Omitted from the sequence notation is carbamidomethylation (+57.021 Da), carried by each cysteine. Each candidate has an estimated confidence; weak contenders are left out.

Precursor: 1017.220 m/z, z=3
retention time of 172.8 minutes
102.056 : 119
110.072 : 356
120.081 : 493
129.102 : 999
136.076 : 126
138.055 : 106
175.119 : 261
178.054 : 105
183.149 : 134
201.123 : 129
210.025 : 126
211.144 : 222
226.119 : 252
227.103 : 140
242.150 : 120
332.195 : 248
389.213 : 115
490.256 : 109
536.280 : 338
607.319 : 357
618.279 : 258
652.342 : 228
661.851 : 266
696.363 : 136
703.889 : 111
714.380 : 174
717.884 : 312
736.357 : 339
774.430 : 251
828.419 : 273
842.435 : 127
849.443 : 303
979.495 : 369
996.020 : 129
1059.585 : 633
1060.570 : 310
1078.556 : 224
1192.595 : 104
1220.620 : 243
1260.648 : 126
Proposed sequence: VSGGGEKVQHVKDIILQSNPLLEAFGNAK selected as M+1
Match confidence: more likely than not, 70%
Other contenders: VSGGGEKVQHVKDIILQ[Deamidated]SNPLLEAFGNAK - less likely, 15%
Source protein: Unconventional myosin-If (MYO1F, O00160)
Residues: 130-158
Organism: Homo sapiens
Measured neutral mass: 3048.638 Da (M+1 peak)
Matched peaks (top candidate): 102.056 Imm-E, 110.072 Imm-H, 120.081 Imm-F, 129.102 y1-H2O, 183.149 internal-PL-CO, 201.123 y2-NH3, 211.144 internal-PL, 226.119 b3-H2O, 242.150 internal-LQ, 332.195 y3, 389.213 y4, 490.256 b10 2+, 536.280 y5, 607.319 y6, 652.342 b13-H2O 2+, 696.363 b8-H2O, 714.380 b8, 717.884 b14 2+, 736.357 y7, 774.430 b15 2+, 842.435 b9, 849.443 y8, 979.495 b10, 1059.585 y10, 1060.570 b11-H2O, 1078.556 b11, 1260.648 y12

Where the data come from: The biological material was derived from Homo sapiens. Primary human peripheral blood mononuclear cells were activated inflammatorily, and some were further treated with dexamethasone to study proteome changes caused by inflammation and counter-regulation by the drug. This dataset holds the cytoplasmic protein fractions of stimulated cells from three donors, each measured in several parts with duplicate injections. Experimental condition: material: peripheral blood mononuclear cells; treatment: inflammatory stimulation; extract: cytoplasmic protein fraction; method: Q Exactive, shotgun LC-MS/MS. The protein sample was treated with trypsin for digestion. Fragmentation mode: HCD.